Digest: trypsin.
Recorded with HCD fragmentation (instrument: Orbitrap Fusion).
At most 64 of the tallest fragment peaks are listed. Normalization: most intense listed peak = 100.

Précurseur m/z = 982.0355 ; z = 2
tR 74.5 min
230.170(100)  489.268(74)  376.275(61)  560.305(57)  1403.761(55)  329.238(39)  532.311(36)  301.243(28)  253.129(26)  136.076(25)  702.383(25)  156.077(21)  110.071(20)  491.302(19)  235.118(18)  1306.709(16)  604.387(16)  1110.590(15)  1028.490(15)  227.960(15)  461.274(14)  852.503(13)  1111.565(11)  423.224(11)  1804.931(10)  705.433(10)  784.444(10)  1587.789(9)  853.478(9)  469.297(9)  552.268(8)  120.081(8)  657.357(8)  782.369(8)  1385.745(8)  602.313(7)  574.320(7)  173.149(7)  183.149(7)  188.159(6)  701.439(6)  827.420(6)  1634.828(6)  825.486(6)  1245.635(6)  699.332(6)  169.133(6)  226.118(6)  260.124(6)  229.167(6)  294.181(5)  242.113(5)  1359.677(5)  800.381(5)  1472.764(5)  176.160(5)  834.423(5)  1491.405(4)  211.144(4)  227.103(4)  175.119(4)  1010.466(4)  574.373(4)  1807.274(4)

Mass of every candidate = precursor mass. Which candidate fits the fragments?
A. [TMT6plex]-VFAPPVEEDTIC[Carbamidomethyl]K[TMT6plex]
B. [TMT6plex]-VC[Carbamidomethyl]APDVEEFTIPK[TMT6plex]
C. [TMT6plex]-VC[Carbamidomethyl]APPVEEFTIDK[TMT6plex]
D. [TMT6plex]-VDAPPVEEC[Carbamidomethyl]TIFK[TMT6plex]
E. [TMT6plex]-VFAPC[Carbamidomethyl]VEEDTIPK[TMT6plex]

The answer is C, [TMT6plex]-VC[Carbamidomethyl]APPVEEFTIDK[TMT6plex].

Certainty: firm, 99%
Fragment assignments: 230.170: tag ion; 489.268: b2; 376.275: y1; 560.305: b3; 1403.761: y10; 329.238: b1; 532.311: a3; 301.243: a1; 702.383: y10^2; 491.302: y2; 1306.709: y9; 604.387: y3; 1110.590: y7; 461.274: a2; 852.503: y5; 1111.565: b8; 423.224: int(PPVE); 705.433: y4; 1587.789: b12; 853.478: b6; 552.268: int(PPVEE); 120.081: imm F; 657.357: b4; 1385.745: y10-H2O; 1634.828: y12; 825.486: a6; 699.332: int(PPVEEF); 294.181: int(PPV); 1359.677: b10; 1472.764: b11